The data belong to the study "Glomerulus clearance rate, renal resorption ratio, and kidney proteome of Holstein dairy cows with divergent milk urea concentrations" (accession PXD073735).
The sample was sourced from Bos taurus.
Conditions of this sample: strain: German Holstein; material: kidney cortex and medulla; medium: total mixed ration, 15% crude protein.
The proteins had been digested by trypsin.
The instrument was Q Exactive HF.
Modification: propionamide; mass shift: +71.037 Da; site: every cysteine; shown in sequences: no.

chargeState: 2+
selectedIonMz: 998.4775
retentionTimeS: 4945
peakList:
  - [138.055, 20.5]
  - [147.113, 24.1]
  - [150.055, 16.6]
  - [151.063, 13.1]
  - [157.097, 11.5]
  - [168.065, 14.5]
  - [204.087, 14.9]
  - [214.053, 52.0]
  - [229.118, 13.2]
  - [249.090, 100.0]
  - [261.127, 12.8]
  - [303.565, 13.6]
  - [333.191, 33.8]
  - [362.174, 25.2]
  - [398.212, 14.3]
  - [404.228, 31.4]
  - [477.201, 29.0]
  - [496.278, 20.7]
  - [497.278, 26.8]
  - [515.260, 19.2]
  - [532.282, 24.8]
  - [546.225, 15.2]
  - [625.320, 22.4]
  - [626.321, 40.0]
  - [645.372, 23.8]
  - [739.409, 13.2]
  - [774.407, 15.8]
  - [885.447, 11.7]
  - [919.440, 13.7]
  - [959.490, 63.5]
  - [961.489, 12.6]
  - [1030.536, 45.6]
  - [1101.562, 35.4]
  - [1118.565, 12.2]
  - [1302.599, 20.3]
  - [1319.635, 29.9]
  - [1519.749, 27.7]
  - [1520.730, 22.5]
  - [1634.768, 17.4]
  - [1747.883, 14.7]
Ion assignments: 147.113 is y1 | 333.191 is y2 | 404.228 is y3 | 532.282 is y4 | 645.372 is y5 | 774.407 is y6 | 959.490 is y8 | 1030.536 is y9 | 1101.562 is y10 | 1319.635 is y11 | 1519.749 is y13 | 1634.768 is y14 | 1747.883 is y15 | 249.090 is b2 | 362.174 is b3 | 477.201 is b4 | 515.260 is y4-NH3 | 885.447 is y7-NH3 | 1302.599 is y11-NH3 | 546.225 is b5-H2O | 229.118 is internal LD | 261.127 is internal M[+15.9949]L
Proposed peptide: TM[+15.9949]LDSLW[+31.9898]AAGQELQAWK
Probability correct: 90%
Mods: oxidation on M2 and dioxidation on W7; Formula: C88H134N22O29S; Monoisotopic mass: 1994.9408 Da; Error: -0.2 ppm; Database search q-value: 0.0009; From protein: Triokinase/FMN cyclase (TKFC, Q58DK4); Taxon: Bos taurus; Measured neutral mass: 1994.940 Da